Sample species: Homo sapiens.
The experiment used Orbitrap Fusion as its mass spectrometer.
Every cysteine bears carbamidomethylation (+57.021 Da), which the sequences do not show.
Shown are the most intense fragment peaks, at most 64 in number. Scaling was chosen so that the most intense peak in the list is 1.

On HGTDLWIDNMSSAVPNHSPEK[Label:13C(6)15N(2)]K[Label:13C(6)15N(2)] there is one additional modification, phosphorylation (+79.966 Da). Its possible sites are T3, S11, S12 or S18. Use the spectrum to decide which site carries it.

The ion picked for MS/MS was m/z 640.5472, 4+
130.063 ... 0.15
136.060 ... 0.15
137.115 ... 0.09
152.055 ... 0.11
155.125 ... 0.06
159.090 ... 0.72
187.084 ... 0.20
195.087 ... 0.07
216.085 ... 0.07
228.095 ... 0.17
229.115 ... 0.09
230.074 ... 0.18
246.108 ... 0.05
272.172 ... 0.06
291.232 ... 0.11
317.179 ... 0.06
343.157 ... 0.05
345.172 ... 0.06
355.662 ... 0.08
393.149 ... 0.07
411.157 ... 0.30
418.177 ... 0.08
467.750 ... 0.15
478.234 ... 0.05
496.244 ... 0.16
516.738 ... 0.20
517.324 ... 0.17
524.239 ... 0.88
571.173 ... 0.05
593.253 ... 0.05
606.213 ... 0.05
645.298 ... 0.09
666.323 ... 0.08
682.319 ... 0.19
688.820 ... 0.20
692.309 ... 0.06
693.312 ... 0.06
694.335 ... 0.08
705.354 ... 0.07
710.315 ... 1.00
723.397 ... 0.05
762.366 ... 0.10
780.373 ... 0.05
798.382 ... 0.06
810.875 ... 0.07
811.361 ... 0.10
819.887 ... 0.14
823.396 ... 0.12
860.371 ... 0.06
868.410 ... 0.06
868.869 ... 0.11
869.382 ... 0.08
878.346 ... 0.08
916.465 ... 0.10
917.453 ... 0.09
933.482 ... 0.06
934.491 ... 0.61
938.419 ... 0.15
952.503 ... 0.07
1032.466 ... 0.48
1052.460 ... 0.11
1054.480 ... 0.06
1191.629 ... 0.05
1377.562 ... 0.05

S18 carries the modification: HGTDLWIDNMSSAVPNHS[Phospho]PEK[Label:13C(6)15N(2)]K[Label:13C(6)15N(2)]. The signal assigned to y_8++ at 516.738 and y_8 at 1032.466 is compatible with S18 and not with S12. Evidence: y_8++ at 516.738, y_11++ at 645.298 and y_8 at 1032.466. Fits S18. Does not fit S11. On the basis of b_5 at 524.239, b_6 at 710.315 and y_8 at 1032.466, the site that fits is S18, not T3.

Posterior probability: 0.99
Fragment annotation:
710.315 b_6
524.239 b_5
159.090 immonium W
934.491 y_8-H3PO4
1032.466 y_8
411.157 b_4
516.738 y_8++
688.820 y_12++
682.319 a_6
230.074 DN internal
228.095 SSA-H2O internal
517.324 y_4
496.244 a_5
467.750 y_8-H3PO4++
938.419 b_8
819.887 y_15-H3PO4++
823.396 b_7
1052.460 b_9
868.869 y_15++
291.232 y_2
811.361 y_14++
762.366 y_14-H3PO4++
645.298 y_11++
137.115 y_1-H2O
229.115 DL internal
869.382 y_15++ M+1
355.662 b_6++
705.354 y_13-H3PO4++
195.087 b_2
393.149 b_4-H2O
155.125 y_1
345.172 SSAV internal
692.309 b_6-H2O
246.108 SSA internal
723.397 y_6-H3PO4
343.157 IDN internal
1191.629 y_11-H3PO4